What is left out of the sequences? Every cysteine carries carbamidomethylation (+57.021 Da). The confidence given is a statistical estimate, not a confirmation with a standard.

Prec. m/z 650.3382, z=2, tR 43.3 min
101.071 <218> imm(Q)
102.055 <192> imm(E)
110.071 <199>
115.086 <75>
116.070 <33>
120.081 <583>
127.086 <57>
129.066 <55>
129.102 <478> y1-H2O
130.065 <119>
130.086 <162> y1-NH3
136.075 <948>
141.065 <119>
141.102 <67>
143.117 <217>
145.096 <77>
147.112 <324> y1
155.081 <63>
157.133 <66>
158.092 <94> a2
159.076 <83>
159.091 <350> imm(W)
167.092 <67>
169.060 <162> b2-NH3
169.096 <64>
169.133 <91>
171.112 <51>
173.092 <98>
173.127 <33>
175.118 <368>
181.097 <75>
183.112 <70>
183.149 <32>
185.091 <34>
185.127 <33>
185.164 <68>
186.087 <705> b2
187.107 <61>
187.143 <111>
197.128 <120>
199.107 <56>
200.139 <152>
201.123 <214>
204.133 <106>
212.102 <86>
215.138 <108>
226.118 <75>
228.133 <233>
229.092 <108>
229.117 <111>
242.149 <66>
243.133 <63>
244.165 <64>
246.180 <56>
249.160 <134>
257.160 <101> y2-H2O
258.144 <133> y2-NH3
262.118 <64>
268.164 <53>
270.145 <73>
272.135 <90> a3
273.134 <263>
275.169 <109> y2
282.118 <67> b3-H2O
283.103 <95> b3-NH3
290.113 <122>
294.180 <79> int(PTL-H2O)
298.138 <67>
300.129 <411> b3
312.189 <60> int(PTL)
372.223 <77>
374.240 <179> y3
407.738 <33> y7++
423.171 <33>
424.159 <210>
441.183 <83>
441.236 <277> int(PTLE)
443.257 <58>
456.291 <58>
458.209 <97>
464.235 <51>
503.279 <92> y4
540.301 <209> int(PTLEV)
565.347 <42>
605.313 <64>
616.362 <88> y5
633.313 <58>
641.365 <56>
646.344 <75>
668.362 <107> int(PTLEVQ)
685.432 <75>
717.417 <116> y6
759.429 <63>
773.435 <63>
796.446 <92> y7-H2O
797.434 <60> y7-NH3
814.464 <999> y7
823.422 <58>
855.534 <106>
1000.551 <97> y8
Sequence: ANNWPTLEVQK - 99%
Formula: C58H90N16O18 | Neutral mass: 1298.662 Da

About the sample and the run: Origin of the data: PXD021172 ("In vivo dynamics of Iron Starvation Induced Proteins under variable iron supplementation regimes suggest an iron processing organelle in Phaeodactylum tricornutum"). The sample is from Phaeodactylum tricornutum. The sample: material: cells. Peptides were generated by digestion with trypsin. Data acquired on Q Exactive Plus.